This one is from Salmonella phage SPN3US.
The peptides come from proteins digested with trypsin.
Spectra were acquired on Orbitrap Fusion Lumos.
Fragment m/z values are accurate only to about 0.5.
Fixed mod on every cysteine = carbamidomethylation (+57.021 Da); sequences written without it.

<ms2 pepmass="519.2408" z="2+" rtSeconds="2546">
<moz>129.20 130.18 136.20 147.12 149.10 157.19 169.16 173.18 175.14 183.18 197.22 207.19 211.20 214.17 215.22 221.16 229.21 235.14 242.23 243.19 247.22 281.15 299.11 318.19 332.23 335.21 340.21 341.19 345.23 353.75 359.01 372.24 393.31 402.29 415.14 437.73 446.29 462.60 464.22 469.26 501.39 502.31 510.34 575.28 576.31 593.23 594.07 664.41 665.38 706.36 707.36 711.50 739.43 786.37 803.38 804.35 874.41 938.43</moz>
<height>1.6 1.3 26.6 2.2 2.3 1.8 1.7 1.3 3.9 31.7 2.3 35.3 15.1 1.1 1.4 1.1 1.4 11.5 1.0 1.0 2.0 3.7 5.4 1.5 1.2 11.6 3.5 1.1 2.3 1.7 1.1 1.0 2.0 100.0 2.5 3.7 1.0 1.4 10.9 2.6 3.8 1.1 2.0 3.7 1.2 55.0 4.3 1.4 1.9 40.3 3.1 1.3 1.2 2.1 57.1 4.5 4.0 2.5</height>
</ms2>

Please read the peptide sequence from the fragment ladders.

Precursor m/z = 519.2408, charge = 2+, neutral mass = 1036.467 Da.

From a start of water plus a proton (19.018), the y ions read from the C-terminal end:
y1 175.14: +156.12 = R
y2 335.21: +160.07 = C(+57.02)
y3 464.22: +129.01 = E
y4 593.23: +129.01 = E
y5 706.36: +113.13 = L/I
y6 803.38: +97.02 = P
y7 874.41: +71.03 = A
Step from the last y ion to MH+: 163.06 = Y

Result: YAPLEECR, 1036.465 Da (calculated). The ladders do not distinguish L from I.

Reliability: firm
Explained peaks:
402.29	y6++
803.38	y6
593.23	y4
706.36	y5
207.19	a2
335.21	y2
235.14	b2
464.22	y3
804.35	y6 isotope
594.07	y4 isotope
874.41	y7
175.14	y1
437.73	y7++
575.28	y4-H2O
707.36	y5 isotope
786.37	y6-NH3
393.31	y6-H2O++
510.34	p-H2O++